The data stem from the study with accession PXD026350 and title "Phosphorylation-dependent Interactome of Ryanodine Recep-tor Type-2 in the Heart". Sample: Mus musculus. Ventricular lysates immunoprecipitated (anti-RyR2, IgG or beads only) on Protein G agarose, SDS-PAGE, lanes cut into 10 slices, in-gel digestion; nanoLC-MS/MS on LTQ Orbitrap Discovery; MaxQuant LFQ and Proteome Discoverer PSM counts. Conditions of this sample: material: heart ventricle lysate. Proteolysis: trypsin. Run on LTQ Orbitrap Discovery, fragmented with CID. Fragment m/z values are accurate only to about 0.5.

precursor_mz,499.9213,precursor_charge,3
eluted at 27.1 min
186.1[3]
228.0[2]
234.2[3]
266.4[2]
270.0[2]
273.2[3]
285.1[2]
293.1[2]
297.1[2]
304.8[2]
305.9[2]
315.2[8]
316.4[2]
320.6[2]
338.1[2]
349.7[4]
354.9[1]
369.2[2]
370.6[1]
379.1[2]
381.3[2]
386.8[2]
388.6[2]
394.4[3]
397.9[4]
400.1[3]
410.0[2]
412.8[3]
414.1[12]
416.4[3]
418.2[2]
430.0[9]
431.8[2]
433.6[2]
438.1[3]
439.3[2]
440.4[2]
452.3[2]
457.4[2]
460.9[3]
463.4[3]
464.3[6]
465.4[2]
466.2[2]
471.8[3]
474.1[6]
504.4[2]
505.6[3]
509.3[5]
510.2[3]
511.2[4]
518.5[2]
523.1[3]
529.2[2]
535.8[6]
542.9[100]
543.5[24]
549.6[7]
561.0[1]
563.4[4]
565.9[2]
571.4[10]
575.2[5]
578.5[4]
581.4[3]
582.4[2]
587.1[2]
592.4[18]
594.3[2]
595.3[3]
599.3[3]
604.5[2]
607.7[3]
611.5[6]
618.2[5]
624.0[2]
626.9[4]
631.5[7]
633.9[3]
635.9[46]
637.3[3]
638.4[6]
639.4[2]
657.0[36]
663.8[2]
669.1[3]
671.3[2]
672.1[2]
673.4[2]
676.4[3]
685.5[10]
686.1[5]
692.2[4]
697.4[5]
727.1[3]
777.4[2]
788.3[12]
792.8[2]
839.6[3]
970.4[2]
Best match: (+57.02)-AGEVPSPEAGRNTR
Posterior probability: 75%
Lower-ranked matches: none
Measured neutral mass: 1496.742 Da
Matched peaks: {"b2": 186.1, "b3": 315.2, "b4": 414.1, "b5": 511.2, "y10++": 542.9, "y11++": 592.4, "y12++": 657.0, "y13++": 685.5}